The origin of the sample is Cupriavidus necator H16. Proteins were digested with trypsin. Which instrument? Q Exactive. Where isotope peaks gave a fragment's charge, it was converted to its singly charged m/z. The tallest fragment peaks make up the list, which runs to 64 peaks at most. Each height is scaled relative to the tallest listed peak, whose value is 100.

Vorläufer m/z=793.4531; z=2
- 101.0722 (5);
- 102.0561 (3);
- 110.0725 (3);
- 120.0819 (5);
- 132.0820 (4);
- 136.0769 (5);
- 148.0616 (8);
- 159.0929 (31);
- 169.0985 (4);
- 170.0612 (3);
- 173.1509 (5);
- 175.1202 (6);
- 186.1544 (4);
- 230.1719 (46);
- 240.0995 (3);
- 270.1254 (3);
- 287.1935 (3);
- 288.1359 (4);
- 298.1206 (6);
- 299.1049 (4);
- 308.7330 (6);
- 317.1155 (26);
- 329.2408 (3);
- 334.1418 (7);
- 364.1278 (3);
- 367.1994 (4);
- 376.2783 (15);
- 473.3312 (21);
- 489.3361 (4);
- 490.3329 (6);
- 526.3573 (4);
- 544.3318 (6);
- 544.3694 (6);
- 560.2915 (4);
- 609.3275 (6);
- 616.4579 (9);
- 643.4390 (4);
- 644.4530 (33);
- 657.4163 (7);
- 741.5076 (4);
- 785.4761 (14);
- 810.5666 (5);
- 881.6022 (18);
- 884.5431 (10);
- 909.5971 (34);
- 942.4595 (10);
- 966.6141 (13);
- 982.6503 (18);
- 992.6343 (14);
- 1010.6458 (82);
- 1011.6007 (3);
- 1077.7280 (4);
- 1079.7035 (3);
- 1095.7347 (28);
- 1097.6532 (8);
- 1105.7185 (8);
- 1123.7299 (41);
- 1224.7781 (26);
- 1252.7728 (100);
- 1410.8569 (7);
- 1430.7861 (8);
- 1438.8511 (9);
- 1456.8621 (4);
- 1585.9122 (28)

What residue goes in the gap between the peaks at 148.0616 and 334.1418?
Gap: 186.0802 | Match: tryptophan (W) | Residue mass: 186.0793

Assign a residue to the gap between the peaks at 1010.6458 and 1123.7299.
gap=113.0841; residue=leucine or isoleucine (L/I); residue mass=113.0841

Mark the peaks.
y1: 148.0616
y2: 334.1418
y8: 942.4595
b1: 287.1935
b2: 644.4530
b3: 741.5076
b5: 909.5971
b6: 1010.6458
b7: 1123.7299
b8: 1252.7728
b9: 1438.8511
b6-H2O: 992.6343
b7-H2O: 1105.7185
a2: 616.4579
a5: 881.6022
a6: 982.6503
a7: 1095.7347
a8: 1224.7781
a9: 1410.8569
p: 1585.9122
int. PA: 169.0985
int. PPAT: 367.1994
int. PPATIE: 609.3275
immonium E: 102.0561
immonium W: 159.0929
intact tag: 230.1719

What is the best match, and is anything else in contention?
(tmt)-GK(tmt)PPATIEWE
Match confidence: very high, 99%

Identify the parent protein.
GMP synthase [glutamine-hydrolyzing] (guaA, Q0KA43), residues 530 to 539.

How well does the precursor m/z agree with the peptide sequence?
From the calculated m/z, 793.4531, an error of -0.1 ppm follows.